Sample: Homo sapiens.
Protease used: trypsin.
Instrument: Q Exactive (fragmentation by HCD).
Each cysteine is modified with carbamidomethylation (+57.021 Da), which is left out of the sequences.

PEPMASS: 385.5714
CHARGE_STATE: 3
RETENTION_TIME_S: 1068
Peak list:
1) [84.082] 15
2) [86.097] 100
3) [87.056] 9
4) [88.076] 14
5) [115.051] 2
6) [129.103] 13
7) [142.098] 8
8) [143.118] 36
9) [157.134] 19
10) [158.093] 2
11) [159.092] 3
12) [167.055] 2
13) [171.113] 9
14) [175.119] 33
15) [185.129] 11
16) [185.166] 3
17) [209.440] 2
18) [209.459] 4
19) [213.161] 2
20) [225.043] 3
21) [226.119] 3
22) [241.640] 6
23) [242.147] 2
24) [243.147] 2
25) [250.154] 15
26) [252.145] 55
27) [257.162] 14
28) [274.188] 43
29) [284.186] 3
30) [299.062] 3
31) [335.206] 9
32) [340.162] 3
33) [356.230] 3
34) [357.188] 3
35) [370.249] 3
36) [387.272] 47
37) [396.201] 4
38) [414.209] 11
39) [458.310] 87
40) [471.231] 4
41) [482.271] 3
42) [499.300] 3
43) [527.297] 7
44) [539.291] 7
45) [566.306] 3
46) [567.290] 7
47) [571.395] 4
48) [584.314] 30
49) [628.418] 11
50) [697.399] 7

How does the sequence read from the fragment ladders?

For precursor m/z 385.5714 and charge 3+: neutral mass 1153.692 Da.

Start at 19.018 (water plus a proton) and follow the y series from the C-terminus:
y1 175.119: +156.101 = R
y2 274.188: +99.069 = V
y3 387.272: +113.084 = L/I
y4 458.310: +71.038 = A
y5 571.395: +113.085 = L/I
y6 628.418: +57.023 = G
Delta (MH+ - last y): 526.28 = a stretch that the mass alone does not identify

The b series goes from the N-terminus, and its starting value is a proton (1.007):
b? 115.051: +114.044 = perhaps N, or G + G
b? 357.188: +242.137 = a gap that fits E + L/I, or K + N (order open)
b? 414.209: +57.021 = G
b? 527.297: +113.088 = L/I
b? 584.314: +57.017 = G
b? 697.399: +113.085 = L/I

These steps get as far as <114.044><242.137>GLGLALVR, leaving the gaps open. L is written for L/I.

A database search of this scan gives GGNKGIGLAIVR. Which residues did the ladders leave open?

Gap 114.044 -> GG (114.043)
Gap 242.137 -> NK (242.138)
Calculated mass 1153.693 Da; observed 1153.692 Da.

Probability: 99%
Explained peaks: [(175.119, "y1"), (274.188, "y2"), (387.272, "y3"), (458.310, "y4"), (571.395, "y5"), (628.418, "y6"), (115.051, "b2"), (357.188, "b4"), (414.209, "b5"), (527.297, "b6"), (584.314, "b7"), (697.399, "b8"), (158.093, "y1-NH3"), (257.162, "y2-NH3"), (370.249, "y3-NH3"), (340.162, "b4-NH3"), (396.201, "b5-H2O"), (566.306, "b7-H2O"), (567.290, "b7-NH3"), (87.056, "a2"), (499.300, "a6"), (143.118, "int GI-CO"), (157.134, "int LA-CO"), (171.113, "int GI"), (185.129, "int LA"), (185.166, "int IV-CO"), (213.161, "int IV"), (243.147, "int NK"), (356.230, "int KGIG"), (84.082, "K-NH3 immonium"), (86.097, "L/I immonium")]